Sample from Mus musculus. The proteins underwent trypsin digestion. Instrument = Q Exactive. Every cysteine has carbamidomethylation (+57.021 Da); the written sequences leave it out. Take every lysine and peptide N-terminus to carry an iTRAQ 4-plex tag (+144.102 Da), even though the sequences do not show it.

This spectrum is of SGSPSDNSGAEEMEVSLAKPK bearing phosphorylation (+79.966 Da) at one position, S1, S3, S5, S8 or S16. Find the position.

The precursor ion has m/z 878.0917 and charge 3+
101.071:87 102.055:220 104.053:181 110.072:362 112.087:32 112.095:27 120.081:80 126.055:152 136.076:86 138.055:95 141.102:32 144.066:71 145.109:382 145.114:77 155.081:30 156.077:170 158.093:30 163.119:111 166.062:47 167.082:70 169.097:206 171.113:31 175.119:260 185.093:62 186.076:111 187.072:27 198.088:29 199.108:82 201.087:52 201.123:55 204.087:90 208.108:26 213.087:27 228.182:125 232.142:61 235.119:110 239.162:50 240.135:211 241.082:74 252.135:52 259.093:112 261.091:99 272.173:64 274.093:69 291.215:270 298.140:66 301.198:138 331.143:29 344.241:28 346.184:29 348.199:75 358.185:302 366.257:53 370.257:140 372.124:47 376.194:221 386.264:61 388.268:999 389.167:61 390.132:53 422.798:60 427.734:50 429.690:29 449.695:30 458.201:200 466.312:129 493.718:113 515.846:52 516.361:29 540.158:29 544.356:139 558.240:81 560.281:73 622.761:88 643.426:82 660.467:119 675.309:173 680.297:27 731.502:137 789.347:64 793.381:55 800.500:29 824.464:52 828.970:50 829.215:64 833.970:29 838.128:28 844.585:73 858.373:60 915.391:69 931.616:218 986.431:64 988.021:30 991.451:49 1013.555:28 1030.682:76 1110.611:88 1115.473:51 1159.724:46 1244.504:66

The modification sits at S8, so the peptide is SGSPSDNS[Phospho]GAEEMEVSLAKPK. The ions b(5) at 560.281, b(6) at 675.309 and b(7) at 789.347 fit S8 and not S5. S8 fits b(3) at 376.194, b(5) at 560.281 and b(6) at 675.309; the alternative, S3, fails to. Checked against b(3) at 376.194, b(5) at 560.281 and b(6) at 675.309: S8 fits, no fit for S1.

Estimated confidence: 0.99
What each peak is: imm. E 102.055; imm. M 104.053; whole tag 145.109; b(1) 232.142; y(1) 291.215; a(3) 348.199; b(3)-H2O 358.185; y(4) 2+ 366.257; y(2)-H2O 370.257; int EEM-H2O 372.124; b(3) 376.194; y(2) 388.268; int EEM 390.132; y(5) 2+ 422.798; y(6) 2+ 466.312; y(7) 2+ 515.846; int SLAK 544.356; b(5) 560.281; y(3) 660.467; b(6) 675.309; y(4) 731.502; b(7) 789.347; y(5) 844.585; b(8)-H3PO4 858.373; b(9)-H3PO4 915.391; y(6) 931.616; b(10)-H3PO4 986.431; y(7) 1030.682; b(11)-H3PO4 1115.473; y(8) 1159.724; b(12)-H3PO4 1244.504